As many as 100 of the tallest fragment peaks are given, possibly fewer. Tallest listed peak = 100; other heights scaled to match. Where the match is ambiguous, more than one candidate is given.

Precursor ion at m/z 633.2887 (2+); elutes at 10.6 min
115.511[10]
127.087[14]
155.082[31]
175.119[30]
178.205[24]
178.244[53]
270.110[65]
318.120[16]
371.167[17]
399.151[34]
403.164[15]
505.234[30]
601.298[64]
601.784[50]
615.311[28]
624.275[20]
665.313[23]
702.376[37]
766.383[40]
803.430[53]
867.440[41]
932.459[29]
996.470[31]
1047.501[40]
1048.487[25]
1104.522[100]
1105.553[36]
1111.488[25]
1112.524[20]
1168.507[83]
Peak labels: 127.087 is a(2), 155.082 is b(2), 175.119 is y(1), 270.110 is b(3), 399.151 is b(4), 624.275 is prec-H2O++, 702.376 is y(6)-CH4SO, 766.383 is y(6), 803.430 is y(7)-CH4SO, 867.440 is y(7), 996.470 is y(8), 1047.501 is y(9)-CH4SO, 1104.522 is y(10)-CH4SO, 1111.488 is y(9), 1168.507 is y(10)
Sequence: PGDETTM[Oxidation]ITER, probability 99%
Modifications: oxidation on M7 | Molecular formula: C50H84N14O22S | Calculated monoisotopic mass: 1264.5605 Da | Intensity explained: 59% | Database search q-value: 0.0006 | Source protein: Uncharacterized protein (I4F81_009066, A0ACC3C8J7) | Position in protein: 132-142

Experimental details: The origin of the sample is Pyropia haitanensis. Conditions of this sample: material: thalli; treatment: hydrated (control). The proteins were cleaved with trypsin. Note that the data were acquired on Orbitrap Fusion Lumos with HCD fragmentation.